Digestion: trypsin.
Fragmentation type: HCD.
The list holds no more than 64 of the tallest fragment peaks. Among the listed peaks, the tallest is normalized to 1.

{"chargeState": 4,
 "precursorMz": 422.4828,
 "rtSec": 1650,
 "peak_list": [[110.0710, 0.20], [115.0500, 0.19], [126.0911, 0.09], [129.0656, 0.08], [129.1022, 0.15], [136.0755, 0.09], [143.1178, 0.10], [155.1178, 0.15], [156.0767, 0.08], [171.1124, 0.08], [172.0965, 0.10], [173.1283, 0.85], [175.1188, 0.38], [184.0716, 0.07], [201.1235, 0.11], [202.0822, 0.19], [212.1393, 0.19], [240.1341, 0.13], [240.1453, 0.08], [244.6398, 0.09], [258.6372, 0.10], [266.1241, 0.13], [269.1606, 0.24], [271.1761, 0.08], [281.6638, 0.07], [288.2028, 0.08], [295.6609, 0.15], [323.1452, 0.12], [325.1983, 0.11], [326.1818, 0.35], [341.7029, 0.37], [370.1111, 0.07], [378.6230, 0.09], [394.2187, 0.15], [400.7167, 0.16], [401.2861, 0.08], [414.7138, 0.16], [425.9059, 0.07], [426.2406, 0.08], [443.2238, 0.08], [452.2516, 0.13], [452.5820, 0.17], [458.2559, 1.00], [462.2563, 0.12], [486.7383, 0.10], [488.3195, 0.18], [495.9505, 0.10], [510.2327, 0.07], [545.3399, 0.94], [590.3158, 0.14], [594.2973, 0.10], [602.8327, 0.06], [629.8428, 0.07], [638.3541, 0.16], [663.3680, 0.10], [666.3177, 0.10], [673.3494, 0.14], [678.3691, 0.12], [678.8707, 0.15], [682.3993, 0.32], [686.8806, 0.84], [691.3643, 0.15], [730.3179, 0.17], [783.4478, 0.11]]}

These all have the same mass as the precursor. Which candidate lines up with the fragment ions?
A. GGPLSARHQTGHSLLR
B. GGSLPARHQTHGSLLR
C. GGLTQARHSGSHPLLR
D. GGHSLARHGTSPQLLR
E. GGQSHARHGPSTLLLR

Answer: B

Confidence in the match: firm
Interpreted peaks:
H immonium 110.0710
b2 115.0500
internal SL-CO 173.1283
y1 175.1188
b3-H2O 184.0716
internal SL 201.1235
b3 202.0822
internal HQ 266.1241
y2-NH3 271.1761
y2 288.2028
internal PAR 325.1983
y6++ 341.7029
y3 401.2861
y11+++ 425.9059
y11+++ iso1 426.2406
y12+++ 458.2559
internal PARH 462.2563
y4 488.3195
y13+++ 495.9505
y5 545.3399
internal PARHQ 590.3158
y10++ 602.8327
y11-NH3++ 629.8428
y11++ 638.3541
y12-NH3++ 678.3691
y12-NH3++ iso1 678.8707
y6 682.3993
y12++ 686.8806
internal PARHQT 691.3643
y7 783.4478